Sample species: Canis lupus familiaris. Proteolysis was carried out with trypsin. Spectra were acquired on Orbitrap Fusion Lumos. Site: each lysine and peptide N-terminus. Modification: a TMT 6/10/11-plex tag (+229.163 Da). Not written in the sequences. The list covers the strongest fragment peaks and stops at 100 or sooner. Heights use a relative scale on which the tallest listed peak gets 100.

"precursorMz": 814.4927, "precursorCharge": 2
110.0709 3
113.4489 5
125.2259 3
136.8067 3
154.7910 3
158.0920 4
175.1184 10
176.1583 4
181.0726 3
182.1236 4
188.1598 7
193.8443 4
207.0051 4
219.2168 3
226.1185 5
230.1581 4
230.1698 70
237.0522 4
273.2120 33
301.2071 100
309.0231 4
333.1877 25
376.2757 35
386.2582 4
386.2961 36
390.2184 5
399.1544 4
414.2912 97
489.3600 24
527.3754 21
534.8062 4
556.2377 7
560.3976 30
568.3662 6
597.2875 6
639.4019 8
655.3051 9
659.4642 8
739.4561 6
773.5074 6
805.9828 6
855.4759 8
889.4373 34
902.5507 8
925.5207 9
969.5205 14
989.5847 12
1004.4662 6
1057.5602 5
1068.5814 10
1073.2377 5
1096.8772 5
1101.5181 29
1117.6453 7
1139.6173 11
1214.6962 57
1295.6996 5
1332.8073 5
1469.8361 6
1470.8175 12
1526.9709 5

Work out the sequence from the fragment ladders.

Neutral precursor mass: 1626.971 Da, from m/z 814.4927 at charge 2+.

y ladder from the C-terminus, baseline water + proton = 19.018:
y1 376.2757: +357.2579 = K(+229.16)
y2 489.3600: +113.0843 = L/I
y3 560.3976: +71.0376 = A
y4 659.4642: +99.0666 = V
y5 773.5074: +114.0432 = N
y6 902.5507: +129.0433 = E
y7 989.5847: +87.0340 = S
y ion 1117.6453: +128.0606 = a mass that would fit Q, or A + G
y ion 1214.6962: +97.0509 = P
Delta (MH+ - last y): 413.28 = a mass that would fit A + L/I, after taking off the terminal +229.16

b ladder, read from the N-terminal end, beginning with a proton (1.007):
b1 301.2071: +300.1998 = A with the terminal +229.16
b2 414.2912: +113.0841 = L/I
b4 568.3662: +154.0750 = a mass that would fit G + P
b5 639.4019: +71.0357 = A
b7 855.4759: +216.0740 = a mass that would fit C + L/I, or D + T, or E + S
b8 969.5205: +114.0446 = N
b9 1068.5814: +99.0609 = V
b10 1139.6173: +71.0359 = A
Last b ion to MH+ minus water: 470.35 = a mass that would fit K(+229.16) + L/I

From b 568.3662, y 1117.6453 and the neutral mass: 57.03 = G

The peptide ALPGASENVALK is the match, with a theoretical mass of 1626.971 Da. The masses do not tell L from I, so that choice is not read from the ladders.

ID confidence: confident
Ion assignments: 301.2071 -> b1, 414.2912 -> b2, 230.1698 -> intact tag, 1214.6962 -> y10, 386.2961 -> a2, 376.2757 -> y1, 273.2120 -> a1, 560.3976 -> y3, 489.3600 -> y2, 969.5205 -> b8, 989.5847 -> y7, 1139.6173 -> b10, 1068.5814 -> b9, 902.5507 -> y6, 639.4019 -> b5, 855.4759 -> b7, 659.4642 -> y4, 1117.6453 -> y9, 556.2377 -> int. PGASEN, 568.3662 -> b4, 805.9828 -> parent-NH3²⁺, 773.5074 -> y5, 226.1185 -> int. PGA